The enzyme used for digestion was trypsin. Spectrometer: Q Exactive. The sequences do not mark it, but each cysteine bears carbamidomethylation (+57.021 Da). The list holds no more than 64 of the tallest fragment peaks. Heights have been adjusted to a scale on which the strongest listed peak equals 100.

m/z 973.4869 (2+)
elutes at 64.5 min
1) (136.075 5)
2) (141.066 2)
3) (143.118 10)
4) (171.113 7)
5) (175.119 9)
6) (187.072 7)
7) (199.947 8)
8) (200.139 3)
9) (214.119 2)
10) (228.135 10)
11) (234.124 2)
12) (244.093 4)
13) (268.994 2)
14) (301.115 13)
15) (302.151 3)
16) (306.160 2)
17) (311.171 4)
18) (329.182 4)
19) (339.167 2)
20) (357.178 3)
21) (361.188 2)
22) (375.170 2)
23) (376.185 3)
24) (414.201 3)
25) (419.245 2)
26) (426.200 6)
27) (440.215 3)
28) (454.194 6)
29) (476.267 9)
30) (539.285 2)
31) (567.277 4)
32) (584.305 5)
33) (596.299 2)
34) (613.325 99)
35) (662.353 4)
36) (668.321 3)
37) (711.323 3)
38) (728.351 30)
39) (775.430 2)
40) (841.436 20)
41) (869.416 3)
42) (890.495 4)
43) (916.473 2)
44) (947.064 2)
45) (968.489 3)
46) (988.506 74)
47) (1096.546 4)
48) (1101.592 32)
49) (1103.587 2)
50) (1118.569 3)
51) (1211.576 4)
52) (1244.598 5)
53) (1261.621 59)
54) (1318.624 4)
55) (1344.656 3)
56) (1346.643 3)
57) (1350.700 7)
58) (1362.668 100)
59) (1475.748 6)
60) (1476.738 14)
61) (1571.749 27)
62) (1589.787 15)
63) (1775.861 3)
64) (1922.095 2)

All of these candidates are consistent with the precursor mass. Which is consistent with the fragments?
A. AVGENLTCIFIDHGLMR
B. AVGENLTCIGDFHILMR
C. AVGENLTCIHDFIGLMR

Final answer: A, AVGENLTCIFIDHGLMR. Matches among the b and y ions: 18 for A, 14 for B and 15 for C.

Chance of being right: 99%
Fragment assignments:
- 1362.668: y11
- 613.325: y5
- 988.506: y8
- 1261.621: y10
- 1101.592: y9
- 728.351: y6
- 841.436: y7
- 1589.787: y13
- 301.115: GEN internal
- 228.135: b3
- 143.118: a2
- 175.119: y1
- 476.267: y4
- 171.113: b2
- 187.072: GE internal
- 454.194: b5-17
- 1475.748: y12
- 1244.598: y10-17
- 584.305: b6
- 329.182: a4
- 567.277: b6-17
- 244.093: EN internal
- 1344.656: y11-18
- 1775.861: y15
- 711.323: y6-17
- 414.201: GENL internal
- 357.178: b4
- 376.185: FID internal
- 668.321: b7-17
- 200.139: a3
- 596.299: y5-17
- 339.167: b4-18
- 306.160: y2
- 419.245: y3
- 375.170: LTC internal